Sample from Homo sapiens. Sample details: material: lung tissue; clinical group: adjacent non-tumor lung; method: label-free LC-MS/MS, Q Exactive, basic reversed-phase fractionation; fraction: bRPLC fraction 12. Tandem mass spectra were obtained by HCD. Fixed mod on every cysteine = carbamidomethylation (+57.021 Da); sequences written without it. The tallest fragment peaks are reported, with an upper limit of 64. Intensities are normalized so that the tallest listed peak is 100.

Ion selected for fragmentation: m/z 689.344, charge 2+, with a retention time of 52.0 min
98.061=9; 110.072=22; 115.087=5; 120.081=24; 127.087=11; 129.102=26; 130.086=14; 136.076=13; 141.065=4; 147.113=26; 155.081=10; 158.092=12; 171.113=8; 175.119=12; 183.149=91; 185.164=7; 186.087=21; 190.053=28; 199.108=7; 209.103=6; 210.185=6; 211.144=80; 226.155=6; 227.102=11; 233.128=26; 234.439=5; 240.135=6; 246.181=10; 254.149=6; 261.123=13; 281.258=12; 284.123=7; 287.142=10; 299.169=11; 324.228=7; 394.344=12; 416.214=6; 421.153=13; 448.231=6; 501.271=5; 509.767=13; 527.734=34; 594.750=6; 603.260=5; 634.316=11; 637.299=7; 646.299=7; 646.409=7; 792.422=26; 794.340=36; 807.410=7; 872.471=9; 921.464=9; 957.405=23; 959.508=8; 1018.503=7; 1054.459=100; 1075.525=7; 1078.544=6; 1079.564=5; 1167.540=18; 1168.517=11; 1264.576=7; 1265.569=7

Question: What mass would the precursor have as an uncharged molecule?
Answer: 1376.673 Da; that is (m/z − 1.00728) times 2.

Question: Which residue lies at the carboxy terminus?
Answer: Arginine, R.

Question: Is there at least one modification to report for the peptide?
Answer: No.

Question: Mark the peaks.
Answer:
- 175.12: y1+ +R
- 448.23: y3+ +LC
- 634.32: y4+ +W
- 794.34: y5+ +C
- 957.41: y6+ +Y
- 1054.46: y7+ +P
- 527.73: y7++
- 1167.54: y8+ +L
- 211.14: b2+ +IP
- 324.23: b3+ +L
- 158.09: y1-NH3+
- 183.15: a2+
- 233.13: internal-PY-CO
- 261.12: internal-PY
- 421.15: internal-PYC
- 136.08: immonium Y

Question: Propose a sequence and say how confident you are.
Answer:
  IPLPYCWLCR [0.99]

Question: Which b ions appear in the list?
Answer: b2 and b3.

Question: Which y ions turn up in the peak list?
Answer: y1, y3, y4, y5, y6, y7 and y8.

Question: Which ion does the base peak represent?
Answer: The signal at m/z 1054.459 is annotated y7+: the last 7 residues (PYCWLCR), charge 1+.